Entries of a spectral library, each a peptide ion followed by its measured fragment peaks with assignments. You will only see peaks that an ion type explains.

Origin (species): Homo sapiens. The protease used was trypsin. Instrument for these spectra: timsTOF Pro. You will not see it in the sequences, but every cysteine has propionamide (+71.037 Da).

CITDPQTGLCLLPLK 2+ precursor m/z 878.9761
260.144 : 0.61 <a2> / 260.197 : 0.05 <y2> / 288.139 : 0.32 <b2> / 327.169 : 0.08 <internal-PQT> / 357.252 : 1.00 <y3> /
389.187 : 0.36 <b3> / 470.337 : 0.37 <y4> / 486.204 : 0.22 <b4-H2O> / 504.214 : 0.87 <b4> / 601.264 : 0.05 <b5> /
618.367 : 0.04 <y11-H2O++> / 618.856 : 0.10 <y11-NH3++> / 627.371 : 0.63 <y11++> / 684.883 : 0.06 <y12++> / 685.385 : 0.08 <y12++ isotope> /
729.328 : 0.19 <b6> / 757.466 : 0.24 <y6> / 812.366 : 0.07 <b7-H2O> / 830.370 : 0.10 <b7> / 869.964 : 0.08 <p-H2O++> /
870.467 : 0.11 <p-NH3++> / 870.549 : 0.07 <y7> / 887.393 : 0.18 <b8> / 927.568 : 0.46 <y8> / 982.461 : 0.05 <b9-H2O> /
983.465 : 0.09 <b9-NH3> / 1000.474 : 0.12 <b9> / 1028.616 : 0.25 <y9> / 1139.654 : 0.04 <y10-NH3> / 1156.670 : 0.08 <y10> /
1235.722 : 0.04 <y11-H2O> / 1253.725 : 0.75 <y11> / 1269.590 : 0.05 <b11-H2O> / 1287.602 : 0.06 <b11> / 1368.745 : 0.17 <y12> /
1369.752 : 0.17 <y12 isotope> / 1400.691 : 0.09 <b12> / 1469.795 : 0.43 <y13>
Certainty: 0.99

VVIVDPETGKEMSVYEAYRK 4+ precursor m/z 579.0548
227.105 : 0.09 <internal-PE> / 328.189 : 0.07 <internal-IVD> / 415.212 : 0.08 <y6++> / 416.214 : 0.12 <internal-ETGK> / 441.197 : 0.08 <internal-VDPE> /
443.180 : 0.07 <internal-DPET> / 466.282 : 0.18 <y3> / 513.264 : 0.09 <internal-PETGK> / 537.316 : 0.58 <y4> / 596.626 : 0.14 <y15+++> /
596.958 : 0.23 <y15+++ isotope> / 638.313 : 0.10 <y10++> / 642.314 : 0.30 <internal-PETGKE> / 666.362 : 0.69 <y5> / 772.876 : 0.08 <y13-NH3++> /
781.389 : 0.30 <y13++> / 781.884 : 0.35 <y13++ isotope> / 829.419 : 1.00 <y6> / 837.402 : 0.15 <y14-NH3++> / 845.906 : 0.16 <y14++> /
885.434 : 0.07 <y15-H2O++> / 894.437 : 0.87 <y15++> / 928.488 : 0.33 <y7> / 951.946 : 0.40 <y16++> / 1001.484 : 0.10 <y17++> /
1015.524 : 0.14 <y8> / 1146.561 : 0.18 <y9>
Certainty: 0.99

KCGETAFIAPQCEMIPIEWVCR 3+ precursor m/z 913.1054
349.164 : 0.03 <y2> / 487.255 : 0.20 <y7++> / 543.792 : 0.05 <y8++> / 545.275 : 0.04 <b10++> / 572.253 : 0.03 <b5-H2O> /
634.314 : 0.11 <y4> / 660.252 : 0.11 <internal-PQCEM> / 760.858 : 0.06 <b13++> / 763.355 : 0.09 <y5> / 773.332 : 0.11 <internal-PQCEMI> /
808.369 : 0.10 <b7> / 817.357 : 0.04 <b14-H2O++> / 826.367 : 0.15 <b14++> / 873.414 : 0.30 <y13++> / 876.440 : 0.03 <y6> /
882.908 : 0.09 <b15++> / 908.925 : 0.04 <y14++> / 921.446 : 0.20 <b8> / 973.493 : 1.00 <y7> / 992.484 : 0.43 <b9> /
1086.585 : 0.06 <y8> / 1217.608 : 0.13 <b11> / 1346.660 : 0.05 <y10>
Certainty: 0.99